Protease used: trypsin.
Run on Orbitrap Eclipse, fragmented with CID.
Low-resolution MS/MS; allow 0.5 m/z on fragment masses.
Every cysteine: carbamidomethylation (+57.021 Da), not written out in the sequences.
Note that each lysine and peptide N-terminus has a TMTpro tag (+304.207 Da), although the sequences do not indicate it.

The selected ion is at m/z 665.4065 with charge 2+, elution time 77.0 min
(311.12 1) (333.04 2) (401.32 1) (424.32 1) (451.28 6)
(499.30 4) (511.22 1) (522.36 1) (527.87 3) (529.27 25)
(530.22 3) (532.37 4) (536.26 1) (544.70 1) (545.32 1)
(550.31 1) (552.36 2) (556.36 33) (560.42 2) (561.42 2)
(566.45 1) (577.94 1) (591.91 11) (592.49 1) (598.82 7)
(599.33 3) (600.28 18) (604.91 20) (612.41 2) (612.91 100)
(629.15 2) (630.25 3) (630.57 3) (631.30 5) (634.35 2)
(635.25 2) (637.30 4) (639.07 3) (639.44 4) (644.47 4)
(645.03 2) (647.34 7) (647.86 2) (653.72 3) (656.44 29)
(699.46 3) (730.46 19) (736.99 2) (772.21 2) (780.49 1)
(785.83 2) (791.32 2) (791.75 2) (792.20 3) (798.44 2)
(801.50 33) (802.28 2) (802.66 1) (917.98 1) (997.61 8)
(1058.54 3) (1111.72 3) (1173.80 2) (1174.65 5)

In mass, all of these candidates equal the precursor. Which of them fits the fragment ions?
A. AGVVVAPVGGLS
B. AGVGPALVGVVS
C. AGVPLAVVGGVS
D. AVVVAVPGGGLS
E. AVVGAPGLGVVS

Option A.

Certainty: 99%
Fragment assignments: y6 = 529.27 | y7 = 600.28 | y8 = 699.46 | y9 = 798.44 | b3 = 532.37 | b4 = 631.30 | b5 = 730.46 | b6 = 801.50 | b8 = 997.61 | b10 = 1111.72 | precursor-H2O++ = 656.44 | y6 13C = 530.22